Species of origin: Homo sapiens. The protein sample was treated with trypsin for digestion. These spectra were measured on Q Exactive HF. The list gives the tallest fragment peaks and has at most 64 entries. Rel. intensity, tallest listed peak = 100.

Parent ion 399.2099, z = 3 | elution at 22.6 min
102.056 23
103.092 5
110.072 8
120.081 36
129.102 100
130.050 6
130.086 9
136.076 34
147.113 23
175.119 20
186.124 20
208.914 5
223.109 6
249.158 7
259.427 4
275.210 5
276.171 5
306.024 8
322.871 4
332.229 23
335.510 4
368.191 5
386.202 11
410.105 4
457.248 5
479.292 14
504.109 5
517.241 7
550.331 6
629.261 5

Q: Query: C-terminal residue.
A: Lysine (K)

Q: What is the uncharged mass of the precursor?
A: 1194.608 Da. Working: subtract the proton mass 1.00728 from the m/z, then multiply by 3.

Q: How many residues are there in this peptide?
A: It contains 10 residues.

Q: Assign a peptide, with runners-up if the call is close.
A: KQEMEAFGKK
Probability: 99%

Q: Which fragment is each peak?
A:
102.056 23 Imm-E
103.092 5 unknown
110.072 8 unknown
120.081 36 Imm-F
129.102 100 y1-18
130.050 6 unknown
130.086 9 y1-17
136.076 34 unknown
147.113 23 y1
175.119 20 unknown
186.124 20 unknown
208.914 5 unknown
223.109 6 unknown
249.158 7 unknown
259.427 4 unknown
275.210 5 y2
276.171 5 unknown
306.024 8 unknown
322.871 4 unknown
332.229 23 y3
335.510 4 unknown
368.191 5 b3-18
386.202 11 b3
410.105 4 unknown
457.248 5 unknown
479.292 14 y4
504.109 5 unknown
517.241 7 b4
550.331 6 y5
629.261 5 b5-17

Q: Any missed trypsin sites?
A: 2; cleavage was missed after K1 and K9.

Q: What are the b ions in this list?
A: b3 and b4.